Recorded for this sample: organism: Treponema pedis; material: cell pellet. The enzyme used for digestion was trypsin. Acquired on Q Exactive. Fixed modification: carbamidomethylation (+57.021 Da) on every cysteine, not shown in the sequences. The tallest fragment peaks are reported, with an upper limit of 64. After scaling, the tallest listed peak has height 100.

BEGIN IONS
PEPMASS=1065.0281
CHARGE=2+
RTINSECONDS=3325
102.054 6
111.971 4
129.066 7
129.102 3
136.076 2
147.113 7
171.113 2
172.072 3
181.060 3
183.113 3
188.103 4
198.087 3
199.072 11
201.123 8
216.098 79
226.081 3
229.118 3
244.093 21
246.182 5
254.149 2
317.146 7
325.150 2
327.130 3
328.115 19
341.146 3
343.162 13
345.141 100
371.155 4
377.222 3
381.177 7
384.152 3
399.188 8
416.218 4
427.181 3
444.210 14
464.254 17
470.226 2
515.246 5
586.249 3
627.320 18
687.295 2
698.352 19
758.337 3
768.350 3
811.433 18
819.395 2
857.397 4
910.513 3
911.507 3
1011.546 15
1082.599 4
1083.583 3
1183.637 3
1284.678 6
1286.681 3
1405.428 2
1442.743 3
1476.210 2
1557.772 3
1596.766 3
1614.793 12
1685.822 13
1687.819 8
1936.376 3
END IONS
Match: TNEVAGDGTTTATVLAYSMVK
Confidence in the match: confident, 99%
Formula: C90H149N23O34S; Theoretical neutral mass: 2128.0358 Da; Precursor error: +2.7 ppm; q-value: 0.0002; Source protein: Chaperonin GroEL (groEL, S5ZQ70); Measured neutral mass: 2128.042 Da; Residues whose order the peaks leave open: T1-N2, G8-T9
Peak assignments: 147.113 y1; 246.182 y2; 377.222 y3; 464.254 y4; 627.320 y5; 698.352 y6; 811.433 y7; 910.513 y8; 1011.546 y9; 1082.599 y10; 1183.637 y11; 1284.678 y12; 1442.743 y14; 1557.772 y15; 1614.793 y16; 1685.822 y17; 216.098 b2; 345.141 b3; 444.210 b4; 515.246 b5; 687.295 b7; 129.102 y1-H2O; 1596.766 y16-H2O; 198.087 b2-H2O; 199.072 b2-NH3; 327.130 b3-H2O; 328.115 b3-NH3; 427.181 b4-NH3; 188.103 a2; 317.146 a3; 129.066 AG internal; 171.113 VA internal; 183.113 TV-H2O internal; 201.123 TV internal; 226.081 NE-H2O internal; 229.118 EV internal; 244.093 NE internal; 325.150 NEV-H2O internal; 343.162 NEV internal; 102.054 imm(E); 136.076 imm(Y)